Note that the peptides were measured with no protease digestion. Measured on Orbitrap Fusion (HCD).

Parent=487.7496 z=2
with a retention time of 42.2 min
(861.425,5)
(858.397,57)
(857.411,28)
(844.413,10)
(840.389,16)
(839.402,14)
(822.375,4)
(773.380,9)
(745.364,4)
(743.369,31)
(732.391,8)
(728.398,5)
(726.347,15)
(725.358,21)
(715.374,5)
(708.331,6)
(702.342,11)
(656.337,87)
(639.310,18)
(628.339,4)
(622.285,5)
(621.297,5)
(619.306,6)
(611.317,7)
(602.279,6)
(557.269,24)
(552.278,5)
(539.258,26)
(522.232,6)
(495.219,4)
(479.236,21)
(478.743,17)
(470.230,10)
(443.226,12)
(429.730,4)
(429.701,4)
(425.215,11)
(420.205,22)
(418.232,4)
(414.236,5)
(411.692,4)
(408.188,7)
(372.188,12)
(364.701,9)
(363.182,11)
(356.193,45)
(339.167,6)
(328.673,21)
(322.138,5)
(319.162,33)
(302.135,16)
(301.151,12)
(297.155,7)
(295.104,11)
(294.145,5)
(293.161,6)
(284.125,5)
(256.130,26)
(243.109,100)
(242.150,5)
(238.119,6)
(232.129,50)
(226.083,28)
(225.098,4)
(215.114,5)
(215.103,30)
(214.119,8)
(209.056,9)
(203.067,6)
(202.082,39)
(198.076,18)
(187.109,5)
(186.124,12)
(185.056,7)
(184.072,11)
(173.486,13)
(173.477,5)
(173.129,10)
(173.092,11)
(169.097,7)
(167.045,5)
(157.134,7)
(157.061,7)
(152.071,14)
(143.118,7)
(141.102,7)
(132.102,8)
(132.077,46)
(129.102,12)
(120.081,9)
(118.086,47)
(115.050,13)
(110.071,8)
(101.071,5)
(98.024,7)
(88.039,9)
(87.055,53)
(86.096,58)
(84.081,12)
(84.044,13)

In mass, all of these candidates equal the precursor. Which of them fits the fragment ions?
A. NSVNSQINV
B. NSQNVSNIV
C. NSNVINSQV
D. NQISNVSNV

Answer: D
b and y ions that find a matching peak: 6 for A, 3 for B, 3 for C and 13 for D.

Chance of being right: 99%
Fragment matches:
  84.044 Imm-Q-NH3
  86.096 Imm-L/I
  87.055 a1
  101.071 Imm-Q
  118.086 y1
  169.097 VS-H2O internal
  184.072 SN-H2O internal
  187.109 VS internal
  202.082 SN internal
  214.119 y2-H2O
  215.103 y2-NH3
  215.114 a2
  225.098 b2-H2O
  226.083 b2-NH3
  232.129 y2
  242.150 QI internal
  243.109 b2
  301.151 y3-H2O
  302.135 y3-NH3
  319.162 y3
  339.167 b3-NH3
  356.193 b3
  414.236 ISNV internal
  418.232 y4
  425.215 b4-H2O
  443.226 b4
  478.743 precursor-H2O++
  479.236 precursor-NH3++
  539.258 b5-H2O
  557.269 b5
  602.279 y6-NH3
  619.306 y6
  628.339 a6
  639.310 b6-NH3
  656.337 b6
  715.374 a7
  725.358 b7-H2O
  726.347 b7-NH3
  732.391 y7
  743.369 b7
  839.402 b8-H2O
  840.389 b8-NH3
  857.411 b8